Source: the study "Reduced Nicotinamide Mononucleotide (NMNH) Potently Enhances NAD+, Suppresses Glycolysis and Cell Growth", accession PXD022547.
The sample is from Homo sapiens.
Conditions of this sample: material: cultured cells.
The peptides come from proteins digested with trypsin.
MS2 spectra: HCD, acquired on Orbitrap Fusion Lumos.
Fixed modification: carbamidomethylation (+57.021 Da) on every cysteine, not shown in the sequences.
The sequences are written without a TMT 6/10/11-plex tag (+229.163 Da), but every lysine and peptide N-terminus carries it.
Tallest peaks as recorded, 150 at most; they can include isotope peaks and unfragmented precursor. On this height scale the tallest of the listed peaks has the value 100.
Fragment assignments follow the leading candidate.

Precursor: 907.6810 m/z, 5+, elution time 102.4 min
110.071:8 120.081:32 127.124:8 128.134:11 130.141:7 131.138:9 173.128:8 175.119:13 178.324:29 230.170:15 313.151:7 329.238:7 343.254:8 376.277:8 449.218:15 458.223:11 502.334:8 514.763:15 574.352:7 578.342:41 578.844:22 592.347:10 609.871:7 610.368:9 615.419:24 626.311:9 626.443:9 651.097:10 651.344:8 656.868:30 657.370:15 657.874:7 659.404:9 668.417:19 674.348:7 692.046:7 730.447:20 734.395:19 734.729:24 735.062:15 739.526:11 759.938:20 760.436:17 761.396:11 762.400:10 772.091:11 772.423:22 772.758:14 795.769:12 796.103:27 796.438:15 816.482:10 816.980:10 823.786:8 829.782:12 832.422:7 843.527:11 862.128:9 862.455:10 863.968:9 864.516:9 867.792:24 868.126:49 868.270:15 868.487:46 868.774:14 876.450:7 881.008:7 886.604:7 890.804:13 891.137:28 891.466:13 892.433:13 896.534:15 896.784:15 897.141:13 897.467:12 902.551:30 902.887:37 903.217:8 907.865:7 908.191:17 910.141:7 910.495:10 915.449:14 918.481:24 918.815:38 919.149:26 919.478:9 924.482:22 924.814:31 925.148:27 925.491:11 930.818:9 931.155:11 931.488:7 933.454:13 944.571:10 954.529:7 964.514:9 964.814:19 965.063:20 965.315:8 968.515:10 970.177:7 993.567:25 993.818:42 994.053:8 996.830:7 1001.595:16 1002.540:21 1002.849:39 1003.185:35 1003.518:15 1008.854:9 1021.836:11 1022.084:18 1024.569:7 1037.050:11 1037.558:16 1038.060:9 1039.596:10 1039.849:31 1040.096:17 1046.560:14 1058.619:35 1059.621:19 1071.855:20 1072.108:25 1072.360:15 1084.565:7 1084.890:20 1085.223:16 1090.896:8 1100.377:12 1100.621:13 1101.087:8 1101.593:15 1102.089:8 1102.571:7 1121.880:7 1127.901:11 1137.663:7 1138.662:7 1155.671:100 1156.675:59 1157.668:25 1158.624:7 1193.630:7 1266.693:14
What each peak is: 175.119: y_1, 502.334: y_4, 615.419: y_5, 730.447: y_6, 843.527: y_7, 944.571: y_8, 1001.595: y_9, 1058.619: y_10, 1155.671: y_11, 578.342: y_11(2+), 329.238: b_1, 626.443: b_4, 739.526: b_5, 886.604: b_6, 592.347: b_8(2+), 656.868: b_9(2+), 1037.050: b_15(2+), 1101.087: b_16(2+), 734.395: b_16(3+), 772.091: b_17(3+), 795.769: b_18(3+), 867.792: b_20(3+), 1084.565: b_26(3+), 1137.663: y_11-18, 1266.693: y_12-17, 313.151: internal-PGGT, 110.071: Imm-H, 120.081: Imm-F, 230.170: tag ion, 127.124: reporter, 128.134: reporter, 130.141: reporter, 131.138: reporter, 578.844: y_11(2+) 13C, 657.370: b_9(2+) 13C, 657.874: b_9(2+) 13C2, 734.729: b_16(3+) 13C, 735.062: b_16(3+) 13C2, 772.423: b_17(3+) 13C, 772.758: b_17(3+) 13C2, 796.103: b_18(3+) 13C, 796.438: b_18(3+) 13C2, 868.126: b_20(3+) 13C, 1037.558: b_15(2+) 13C, 1038.060: b_15(2+) 13C2, 1059.621: y_10 13C, 1084.890: b_26(3+) 13C, 1085.223: b_26(3+) 13C2, 1101.593: b_16(2+) 13C, 1102.089: b_16(2+) 13C2, 1138.662: y_11-18 13C, 1156.675: y_11 13C
Top candidate: VLLALFCHEPCRPLHQLATDSTFSLDQPGGTLDLTLIR 0.98
Modified residues: only the fixed ones
Chemical formula: C199[13C]4H326N53[15N]O59S2
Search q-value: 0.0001
Species: Homo sapiens